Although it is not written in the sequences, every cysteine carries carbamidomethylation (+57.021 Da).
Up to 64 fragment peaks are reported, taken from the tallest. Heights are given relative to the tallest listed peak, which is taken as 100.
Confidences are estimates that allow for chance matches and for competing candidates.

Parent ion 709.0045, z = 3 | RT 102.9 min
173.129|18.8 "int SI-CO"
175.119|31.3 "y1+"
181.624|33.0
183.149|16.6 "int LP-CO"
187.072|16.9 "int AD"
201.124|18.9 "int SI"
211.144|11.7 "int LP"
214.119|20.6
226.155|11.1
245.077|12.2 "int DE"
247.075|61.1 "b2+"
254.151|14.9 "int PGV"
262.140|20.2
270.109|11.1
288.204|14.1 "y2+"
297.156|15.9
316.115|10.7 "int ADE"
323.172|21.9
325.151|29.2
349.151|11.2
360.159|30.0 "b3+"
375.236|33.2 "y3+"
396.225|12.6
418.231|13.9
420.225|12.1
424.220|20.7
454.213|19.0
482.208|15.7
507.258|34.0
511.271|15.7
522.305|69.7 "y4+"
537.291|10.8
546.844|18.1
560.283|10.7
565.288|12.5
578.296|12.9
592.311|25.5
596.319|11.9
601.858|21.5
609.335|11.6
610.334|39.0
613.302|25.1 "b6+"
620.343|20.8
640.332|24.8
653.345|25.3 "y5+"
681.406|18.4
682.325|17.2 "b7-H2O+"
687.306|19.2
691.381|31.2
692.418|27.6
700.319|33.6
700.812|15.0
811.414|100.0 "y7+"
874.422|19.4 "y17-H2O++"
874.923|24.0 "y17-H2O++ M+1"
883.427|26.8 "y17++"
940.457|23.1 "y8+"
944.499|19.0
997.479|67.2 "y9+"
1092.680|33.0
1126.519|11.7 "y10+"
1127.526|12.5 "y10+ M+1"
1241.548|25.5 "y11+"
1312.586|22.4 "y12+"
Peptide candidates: {"MDLPGVSIADEGETGMFSLR": "99%"}
Formula: C90H145N23O32S2
Precursor mass error: +2.3 ppm
Intensity explained: 51%
Cleavages seen: 14 of 19
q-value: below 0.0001
Protein match: pre-rRNA processing protein FTSJ3 (Ftsj3, G3HCU9)
Location: 399-418
Organism: Cricetulus griseus

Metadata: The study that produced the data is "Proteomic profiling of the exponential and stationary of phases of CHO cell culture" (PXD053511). Species: Cricetulus griseus. Cells treated briefly with cycloheximide, pelleted, RIPA lysis with sonication, semi-automated SP3 tryptic digestion; nano-LC C18 (50 cm PepMap) 140 min gradient, Orbitrap Eclipse positive-mode DDA with HCD, Orbitrap MS2. Protein digestion was performed with trypsin. Acquisition: HCD on Orbitrap Eclipse.